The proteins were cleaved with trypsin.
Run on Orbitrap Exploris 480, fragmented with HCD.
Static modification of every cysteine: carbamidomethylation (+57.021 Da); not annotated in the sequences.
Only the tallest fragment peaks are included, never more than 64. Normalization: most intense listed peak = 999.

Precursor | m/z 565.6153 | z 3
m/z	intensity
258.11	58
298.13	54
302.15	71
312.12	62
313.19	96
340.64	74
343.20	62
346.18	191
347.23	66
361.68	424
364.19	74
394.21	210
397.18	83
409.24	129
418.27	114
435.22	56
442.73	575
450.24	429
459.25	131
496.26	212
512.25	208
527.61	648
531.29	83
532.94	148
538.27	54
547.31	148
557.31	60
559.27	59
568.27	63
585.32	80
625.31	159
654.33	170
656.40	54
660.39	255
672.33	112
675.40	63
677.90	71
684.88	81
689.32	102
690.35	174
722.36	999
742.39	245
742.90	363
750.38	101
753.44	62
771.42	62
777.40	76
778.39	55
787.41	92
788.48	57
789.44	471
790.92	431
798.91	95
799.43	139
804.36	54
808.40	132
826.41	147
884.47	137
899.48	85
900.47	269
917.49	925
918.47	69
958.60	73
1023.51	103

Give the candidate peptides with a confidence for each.
QALLMDPGFPESPHR
Estimated confidence: 0.99

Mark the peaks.
internal-PGF: 302.15
b3: 313.19
y6²⁺: 361.68
y3: 409.24
y7²⁺: 435.22
y4: 496.26
y9²⁺: 512.25
b5: 557.31
y5: 625.31
b6-H2O: 654.33
b6: 672.33
y6: 722.36
b8-H2O: 808.40
b8: 826.41
y9: 1023.51
Further peaks fit a co-eluting peptide: TLQELESALK (2+), giving b3 343.20, y4 418.27, y5 547.31, y6 660.39, y7 789.44, y8 917.49